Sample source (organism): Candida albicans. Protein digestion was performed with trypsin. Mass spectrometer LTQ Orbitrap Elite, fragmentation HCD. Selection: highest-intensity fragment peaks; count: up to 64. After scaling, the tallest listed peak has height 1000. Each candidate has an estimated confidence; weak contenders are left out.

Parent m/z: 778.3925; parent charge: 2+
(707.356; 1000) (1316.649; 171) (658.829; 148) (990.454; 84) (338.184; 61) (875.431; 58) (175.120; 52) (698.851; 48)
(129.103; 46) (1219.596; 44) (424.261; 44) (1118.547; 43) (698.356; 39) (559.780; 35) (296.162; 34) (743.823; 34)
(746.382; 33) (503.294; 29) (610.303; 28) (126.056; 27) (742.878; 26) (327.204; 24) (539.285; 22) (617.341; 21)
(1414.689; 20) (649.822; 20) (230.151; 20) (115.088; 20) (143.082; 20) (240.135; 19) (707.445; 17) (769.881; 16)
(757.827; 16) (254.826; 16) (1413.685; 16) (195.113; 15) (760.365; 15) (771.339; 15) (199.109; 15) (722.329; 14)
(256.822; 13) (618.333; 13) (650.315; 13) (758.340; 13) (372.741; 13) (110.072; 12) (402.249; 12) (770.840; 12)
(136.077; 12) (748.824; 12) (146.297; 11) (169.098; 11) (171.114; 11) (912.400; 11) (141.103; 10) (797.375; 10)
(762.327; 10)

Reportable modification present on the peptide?
Negative.

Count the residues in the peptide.
Number of residues: 15.

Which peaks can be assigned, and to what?
115.088 a2
141.103 int AP-CO
143.082 b2
169.098 int AP
171.114 int GI
175.120 y1
195.113 int PP
199.109 int PT
230.151 int TK
240.135 b3
296.162 int PPT
327.204 int PTK
402.249 y4
424.261 int PPTK
503.294 y5
539.285 int PPTKD
559.780 y10++
610.303 y11++
617.341 y6
649.822 y12-H2O++
650.315 y12-NH3++
658.829 y12++
698.356 y13-H2O++
707.356 y13++
742.878 y14++
746.382 y7
769.881 parent-NH3++
875.431 y8
990.454 y9
1118.547 y10
1219.596 y11
1316.649 y12

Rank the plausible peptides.
  AAPPTKDEENTGGIR - 0.99

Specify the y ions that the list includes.
y1, y4, y5, y6, y7, y8, y9, y10, y11, y12, y13 and y14.

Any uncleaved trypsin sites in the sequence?
1 missed: after K6.